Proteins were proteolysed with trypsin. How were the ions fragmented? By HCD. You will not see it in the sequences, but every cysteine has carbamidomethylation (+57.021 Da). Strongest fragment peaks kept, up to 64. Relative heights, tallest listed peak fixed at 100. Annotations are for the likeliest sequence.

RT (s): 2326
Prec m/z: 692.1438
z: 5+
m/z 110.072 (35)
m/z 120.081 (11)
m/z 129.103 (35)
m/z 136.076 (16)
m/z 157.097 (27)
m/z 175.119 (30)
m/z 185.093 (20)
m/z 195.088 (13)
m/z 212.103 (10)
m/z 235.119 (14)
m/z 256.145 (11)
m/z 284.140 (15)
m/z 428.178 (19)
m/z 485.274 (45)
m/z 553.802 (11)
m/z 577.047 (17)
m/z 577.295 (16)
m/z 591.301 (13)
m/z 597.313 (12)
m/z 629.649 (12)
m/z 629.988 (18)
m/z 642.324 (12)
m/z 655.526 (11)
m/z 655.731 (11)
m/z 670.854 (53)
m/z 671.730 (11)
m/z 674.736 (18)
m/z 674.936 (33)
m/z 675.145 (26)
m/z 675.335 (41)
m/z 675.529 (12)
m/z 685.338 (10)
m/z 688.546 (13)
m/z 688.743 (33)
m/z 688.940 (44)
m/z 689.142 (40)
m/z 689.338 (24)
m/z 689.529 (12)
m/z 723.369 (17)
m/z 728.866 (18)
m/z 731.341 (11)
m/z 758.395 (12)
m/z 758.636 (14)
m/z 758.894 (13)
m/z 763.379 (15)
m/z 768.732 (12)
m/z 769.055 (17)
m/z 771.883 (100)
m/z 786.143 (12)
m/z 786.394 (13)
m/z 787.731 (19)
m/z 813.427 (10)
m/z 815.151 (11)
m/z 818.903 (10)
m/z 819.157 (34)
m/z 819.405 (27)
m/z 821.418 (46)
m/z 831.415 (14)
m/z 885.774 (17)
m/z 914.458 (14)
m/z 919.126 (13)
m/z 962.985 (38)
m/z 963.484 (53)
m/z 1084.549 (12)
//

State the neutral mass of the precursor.
With 1.00728 as the proton mass, (m/z − 1.00728) × 5 = 3455.683 Da.

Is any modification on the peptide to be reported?
No modification to report.

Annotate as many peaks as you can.
y13++ (771.883), y16++ isotope (963.484), y11++ (670.854), y14++ (821.418), y8++ (485.274), precursor-NH3^5 isotope (688.940), precursor-NH3^5 2nd isotope (689.142), y16++ (962.985), Imm-H (110.072), precursor-NH3^5 (688.743), y29^5 isotope (674.936), y1+ (175.119), a2+ (157.097), precursor-NH3^5 3rd isotope (689.338), b2+ (185.093), b4+ (428.178), y21+++ (787.731), y29^5 (674.736), y23+++ (885.774), Imm-Y (136.076), internal PW (284.140), internal HP (235.119), y15++ (914.458), y22+++ (831.415), internal GH (195.088), precursor-H2O^5 (688.546), y16+++ (642.324), y20+++ (768.732), y10++ (597.313), Imm-F (120.081), internal PW-CO (256.145), y9++ (553.802), b6-H2O+ (685.338), internal PN (212.103)

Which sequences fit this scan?
1. SPNEFKVYMGHGGKPWVSDFSHPHYLAGRR (very high)